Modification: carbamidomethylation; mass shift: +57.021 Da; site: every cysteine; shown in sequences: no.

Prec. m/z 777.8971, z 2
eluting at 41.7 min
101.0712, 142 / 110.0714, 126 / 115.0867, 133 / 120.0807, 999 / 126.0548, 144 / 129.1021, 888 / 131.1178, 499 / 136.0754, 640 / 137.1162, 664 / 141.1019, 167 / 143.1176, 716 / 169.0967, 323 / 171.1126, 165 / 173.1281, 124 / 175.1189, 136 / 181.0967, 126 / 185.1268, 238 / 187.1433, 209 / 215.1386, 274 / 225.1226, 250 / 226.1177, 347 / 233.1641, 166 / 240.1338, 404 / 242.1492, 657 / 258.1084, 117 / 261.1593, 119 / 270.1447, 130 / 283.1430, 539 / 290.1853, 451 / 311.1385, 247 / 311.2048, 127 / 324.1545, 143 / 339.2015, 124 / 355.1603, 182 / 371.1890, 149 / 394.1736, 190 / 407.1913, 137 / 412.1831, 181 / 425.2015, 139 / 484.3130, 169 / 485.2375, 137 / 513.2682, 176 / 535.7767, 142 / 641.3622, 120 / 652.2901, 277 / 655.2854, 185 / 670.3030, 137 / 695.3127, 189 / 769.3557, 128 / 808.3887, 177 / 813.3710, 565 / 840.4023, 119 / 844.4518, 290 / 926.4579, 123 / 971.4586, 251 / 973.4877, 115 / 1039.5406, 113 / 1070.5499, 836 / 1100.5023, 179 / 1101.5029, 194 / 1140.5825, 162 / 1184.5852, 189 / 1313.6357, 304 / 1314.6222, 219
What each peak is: y9 1070.55; b2 242.15; y11 1313.64; y7 844.45; b2-NH3 225.12; y1 185.13; y10 1184.59; y4 484.31; b3 371.19; immonium Q 101.07; y9++ 535.78; b4 485.24; y8 973.49
Plausible peptides:
1) LQENPESCLSIVR[Label:13C(6)15N(4)]: 0.99
Mods: a heavy SILAC label on R13
Elemental formula: C58[13C]6H109N15[15N]4O23S
Theoretical neutral mass: 1553.7747 Da
Error: +3.2 ppm
Share of listed intensity explained: 21%
Bonds covered: 7 of 12
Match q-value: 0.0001
From protein: Transcription termination factor 1 (TTF1, Q15361)
Protein positions: 701-713
Protein's organism: Homo sapiens
Observed mass: 1553.780 Da

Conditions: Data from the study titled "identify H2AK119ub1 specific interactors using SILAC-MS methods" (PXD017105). Sample source (organism): Homo sapiens. Digestion: trypsin. Instrument used: Q Exactive. Fragmentation used: HCD.